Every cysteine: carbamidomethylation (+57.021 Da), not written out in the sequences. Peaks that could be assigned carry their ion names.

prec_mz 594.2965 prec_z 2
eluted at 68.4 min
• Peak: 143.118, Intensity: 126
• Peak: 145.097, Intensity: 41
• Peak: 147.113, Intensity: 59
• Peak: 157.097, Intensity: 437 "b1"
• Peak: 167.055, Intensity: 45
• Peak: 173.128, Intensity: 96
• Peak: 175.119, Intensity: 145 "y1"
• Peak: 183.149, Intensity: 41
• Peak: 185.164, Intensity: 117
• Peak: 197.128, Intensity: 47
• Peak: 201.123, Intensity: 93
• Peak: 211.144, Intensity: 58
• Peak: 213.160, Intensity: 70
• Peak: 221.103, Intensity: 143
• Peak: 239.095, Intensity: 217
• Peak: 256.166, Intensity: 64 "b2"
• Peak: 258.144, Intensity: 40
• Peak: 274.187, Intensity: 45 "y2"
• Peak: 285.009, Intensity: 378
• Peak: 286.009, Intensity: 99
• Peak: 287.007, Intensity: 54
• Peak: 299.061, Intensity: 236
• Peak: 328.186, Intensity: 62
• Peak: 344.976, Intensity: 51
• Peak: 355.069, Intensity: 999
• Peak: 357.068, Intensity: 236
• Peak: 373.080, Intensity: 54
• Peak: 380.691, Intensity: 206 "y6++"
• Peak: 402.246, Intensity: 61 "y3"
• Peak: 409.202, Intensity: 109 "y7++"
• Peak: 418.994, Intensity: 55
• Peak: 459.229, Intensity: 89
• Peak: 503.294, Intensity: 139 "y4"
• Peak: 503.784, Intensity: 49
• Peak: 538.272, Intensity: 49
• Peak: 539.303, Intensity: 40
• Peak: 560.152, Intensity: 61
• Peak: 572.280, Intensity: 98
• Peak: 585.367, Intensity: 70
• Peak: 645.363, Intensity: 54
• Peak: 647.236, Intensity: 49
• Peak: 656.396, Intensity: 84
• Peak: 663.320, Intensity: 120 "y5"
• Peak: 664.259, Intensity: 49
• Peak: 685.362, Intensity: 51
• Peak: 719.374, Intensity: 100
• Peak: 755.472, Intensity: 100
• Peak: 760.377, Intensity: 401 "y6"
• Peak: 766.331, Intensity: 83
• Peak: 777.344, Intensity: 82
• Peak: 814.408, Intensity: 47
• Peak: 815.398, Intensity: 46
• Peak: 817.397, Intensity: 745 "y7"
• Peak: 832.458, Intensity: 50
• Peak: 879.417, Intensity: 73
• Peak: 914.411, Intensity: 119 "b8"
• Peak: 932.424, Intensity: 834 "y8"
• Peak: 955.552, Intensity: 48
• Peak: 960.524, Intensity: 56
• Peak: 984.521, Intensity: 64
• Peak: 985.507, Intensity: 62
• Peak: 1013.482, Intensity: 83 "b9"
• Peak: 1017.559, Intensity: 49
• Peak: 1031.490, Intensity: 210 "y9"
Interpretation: (carb)-LVDGPCTQVR (secure, 99%)
Elemental formula: C48H82N16O17S
Monoisotopic mass: 1186.5765 Da
Error: +1.7 ppm
Matched intensity: 43%
Cleavages seen: 9 of 9
Source protein: Large ribosomal subunit protein eL14 (RPL14, P50914)
Residues: 37-46
Taxon: Homo sapiens

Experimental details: The specimen is from Homo sapiens. The sample: strain: NB4; material: cells; medium: RPMI-1640; method: label-free nanoLC-MS/MS, Q Exactive, Top10 HCD. The method of fragmentation was HCD.